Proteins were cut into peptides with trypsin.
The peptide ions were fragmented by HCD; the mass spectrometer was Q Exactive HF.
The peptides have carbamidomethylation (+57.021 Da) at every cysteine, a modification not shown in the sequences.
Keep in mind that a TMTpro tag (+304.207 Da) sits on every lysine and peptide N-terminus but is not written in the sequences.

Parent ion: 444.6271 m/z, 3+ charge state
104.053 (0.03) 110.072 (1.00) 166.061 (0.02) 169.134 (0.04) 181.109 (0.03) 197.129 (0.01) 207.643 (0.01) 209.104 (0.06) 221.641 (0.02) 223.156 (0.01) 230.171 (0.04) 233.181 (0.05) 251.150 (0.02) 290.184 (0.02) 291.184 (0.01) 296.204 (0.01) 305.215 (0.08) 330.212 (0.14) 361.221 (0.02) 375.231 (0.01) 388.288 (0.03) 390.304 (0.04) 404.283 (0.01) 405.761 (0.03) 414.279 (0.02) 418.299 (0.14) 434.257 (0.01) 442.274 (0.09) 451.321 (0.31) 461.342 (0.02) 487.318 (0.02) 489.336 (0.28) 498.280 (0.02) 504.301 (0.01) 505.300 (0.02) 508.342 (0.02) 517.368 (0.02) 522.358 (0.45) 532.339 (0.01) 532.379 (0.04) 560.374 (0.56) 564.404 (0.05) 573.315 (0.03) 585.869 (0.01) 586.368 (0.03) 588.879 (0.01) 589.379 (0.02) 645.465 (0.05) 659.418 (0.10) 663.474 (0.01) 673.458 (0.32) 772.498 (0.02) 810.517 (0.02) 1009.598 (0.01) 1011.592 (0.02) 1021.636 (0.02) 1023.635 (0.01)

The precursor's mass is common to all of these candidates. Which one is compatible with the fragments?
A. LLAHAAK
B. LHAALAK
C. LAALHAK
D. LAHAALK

C
b and y ions that find a matching peak: 5 for A, 5 for B, 11 for C and 4 for D.

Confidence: 0.99
Fragment annotation:
Imm-H	110.07
int. HA-CO	181.11
int. HA	209.10
int. LH-CO	223.16
int. LH	251.15
intact tag	305.22
y3++	330.21
a1	390.30
b5++	405.76
b1	418.30
y1	451.32
a2	461.34
b2	489.34
y2	522.36
a3	532.38
b3	560.37
a4	645.47
y3	659.42
b4	673.46
y4	772.50
b5	810.52